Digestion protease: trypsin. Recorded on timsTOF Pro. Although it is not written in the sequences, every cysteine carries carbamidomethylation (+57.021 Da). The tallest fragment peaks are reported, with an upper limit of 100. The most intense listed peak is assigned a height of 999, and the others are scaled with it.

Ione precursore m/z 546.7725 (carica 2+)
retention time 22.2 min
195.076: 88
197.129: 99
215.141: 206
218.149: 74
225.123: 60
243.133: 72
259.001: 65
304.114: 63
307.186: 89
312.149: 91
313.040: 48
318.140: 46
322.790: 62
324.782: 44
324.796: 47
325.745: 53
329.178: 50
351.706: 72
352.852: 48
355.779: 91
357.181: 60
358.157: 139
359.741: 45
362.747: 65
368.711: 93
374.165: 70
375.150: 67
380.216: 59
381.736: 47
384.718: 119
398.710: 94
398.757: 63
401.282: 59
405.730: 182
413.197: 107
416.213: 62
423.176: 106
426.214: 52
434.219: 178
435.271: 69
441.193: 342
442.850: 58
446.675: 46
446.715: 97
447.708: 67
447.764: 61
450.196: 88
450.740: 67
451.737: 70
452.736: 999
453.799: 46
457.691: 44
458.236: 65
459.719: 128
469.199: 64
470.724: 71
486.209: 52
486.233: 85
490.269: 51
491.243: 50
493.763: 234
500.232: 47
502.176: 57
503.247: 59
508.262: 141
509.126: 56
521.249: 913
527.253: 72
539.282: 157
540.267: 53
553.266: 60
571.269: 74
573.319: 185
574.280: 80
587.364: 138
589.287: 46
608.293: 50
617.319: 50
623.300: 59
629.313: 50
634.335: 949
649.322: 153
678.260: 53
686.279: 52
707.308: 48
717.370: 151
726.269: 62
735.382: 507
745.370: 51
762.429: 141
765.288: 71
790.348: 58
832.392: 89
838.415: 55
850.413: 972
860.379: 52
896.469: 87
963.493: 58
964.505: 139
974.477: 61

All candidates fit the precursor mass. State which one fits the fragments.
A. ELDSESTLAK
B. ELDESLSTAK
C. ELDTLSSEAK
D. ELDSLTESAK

C fits best.

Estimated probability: 99%
Annotation:
mz,ion
850.41,y_8
634.34,y_6
521.25,y_5
735.38,y_7
441.19,b_4-H2O
215.14,a_2
434.22,y_4
717.37,y_7-H2O
358.16,b_3
832.39,y_8-H2O
218.15,y_2
243.13,b_2
375.15,internal SSEA
304.11,internal SSE
416.21,y_4-H2O
225.12,b_2-H2O
503.25,y_5-H2O
963.49,y_9
617.32,y_6-NH3
329.18,y_3-H2O